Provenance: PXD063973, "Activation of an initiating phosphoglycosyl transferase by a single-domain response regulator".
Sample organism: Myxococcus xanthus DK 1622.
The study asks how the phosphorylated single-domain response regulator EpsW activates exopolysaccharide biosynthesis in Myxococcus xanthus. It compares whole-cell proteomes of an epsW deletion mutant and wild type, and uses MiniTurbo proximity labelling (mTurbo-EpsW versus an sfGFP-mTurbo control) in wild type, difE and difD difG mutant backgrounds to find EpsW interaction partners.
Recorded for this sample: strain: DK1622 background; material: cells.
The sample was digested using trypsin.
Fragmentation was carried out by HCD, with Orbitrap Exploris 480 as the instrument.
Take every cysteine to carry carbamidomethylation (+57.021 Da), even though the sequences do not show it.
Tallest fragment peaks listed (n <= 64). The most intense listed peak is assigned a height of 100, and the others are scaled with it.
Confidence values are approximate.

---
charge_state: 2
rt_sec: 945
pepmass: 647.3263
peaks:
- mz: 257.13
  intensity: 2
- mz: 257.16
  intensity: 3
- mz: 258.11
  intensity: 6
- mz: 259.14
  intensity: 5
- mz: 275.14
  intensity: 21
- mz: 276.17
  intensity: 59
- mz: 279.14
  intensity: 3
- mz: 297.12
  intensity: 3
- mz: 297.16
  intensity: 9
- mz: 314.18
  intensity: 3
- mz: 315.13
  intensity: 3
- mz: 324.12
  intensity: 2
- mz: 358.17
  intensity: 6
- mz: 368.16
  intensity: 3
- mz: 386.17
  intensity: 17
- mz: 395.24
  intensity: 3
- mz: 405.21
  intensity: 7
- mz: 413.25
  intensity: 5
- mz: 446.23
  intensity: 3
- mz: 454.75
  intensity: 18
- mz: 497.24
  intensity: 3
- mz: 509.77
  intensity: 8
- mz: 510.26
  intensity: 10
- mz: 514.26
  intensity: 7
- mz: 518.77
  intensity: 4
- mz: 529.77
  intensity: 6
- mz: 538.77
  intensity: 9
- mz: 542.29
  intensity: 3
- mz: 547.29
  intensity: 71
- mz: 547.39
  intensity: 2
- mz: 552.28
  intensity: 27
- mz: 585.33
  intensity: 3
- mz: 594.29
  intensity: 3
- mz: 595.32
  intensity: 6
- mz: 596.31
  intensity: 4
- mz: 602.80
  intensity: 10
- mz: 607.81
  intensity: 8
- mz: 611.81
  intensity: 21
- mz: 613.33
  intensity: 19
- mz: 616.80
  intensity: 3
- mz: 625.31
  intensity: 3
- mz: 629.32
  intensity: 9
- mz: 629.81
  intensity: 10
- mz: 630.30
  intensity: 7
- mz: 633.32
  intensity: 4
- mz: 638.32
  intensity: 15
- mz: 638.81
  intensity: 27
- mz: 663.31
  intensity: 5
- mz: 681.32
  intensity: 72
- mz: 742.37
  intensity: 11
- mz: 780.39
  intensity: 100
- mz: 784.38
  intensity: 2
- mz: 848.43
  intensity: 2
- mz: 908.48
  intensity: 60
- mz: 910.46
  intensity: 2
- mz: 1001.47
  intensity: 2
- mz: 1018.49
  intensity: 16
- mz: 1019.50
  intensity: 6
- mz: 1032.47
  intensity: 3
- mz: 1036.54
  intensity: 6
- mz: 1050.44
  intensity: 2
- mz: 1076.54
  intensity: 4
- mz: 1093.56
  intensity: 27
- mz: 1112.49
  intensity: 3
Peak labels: y2 +TR 276.17, y3 +E 405.21, y4 +F 552.28, y5 +E 681.32, y6 +V 780.39, y7 +K 908.48, y7^2+ 454.75, y8 +Q 1036.54, y8^2+ 518.77, y9 +G 1093.56, y9^2+ 547.29, y10^2+ +E 611.81, b3 +AEG 258.11, b4 +Q 386.17, b5 +K 514.26, b6 +V 613.33, b7 +E 742.37, b9 +FE 1018.49, y2-17 259.14, y5-18 663.31, y8-18^2+ 509.77, y8-17^2+ 510.26, y9-17 1076.54, y9-17^2+ 538.77, y10-18^2+ 602.80, b4-18 368.16, b5-17 497.24, b6-18 595.32, b6-17 596.31, a4 358.17, a6 585.33, precursor-18^2+ 638.32, precursor-17^2+ 638.81, internal-QK 257.16, internal-EGQ-18 297.12, internal-GQK 314.18, internal-EGQ 315.13, internal-GQKV 413.25
Putative peptide: AEGQKVEFETR, probability 99%
Molecular formula: C55H88N16O20
Theoretical neutral mass: 1292.6361 Da
Mass error: +1.5 ppm
Source protein: Cold-shock protein CspA (cspA, Q1DBV4)
Residues: 43-53
Observed mass: 1292.638 Da
Specificity: one end was not made by the enzyme
Order not shown by the fragments: T10-R11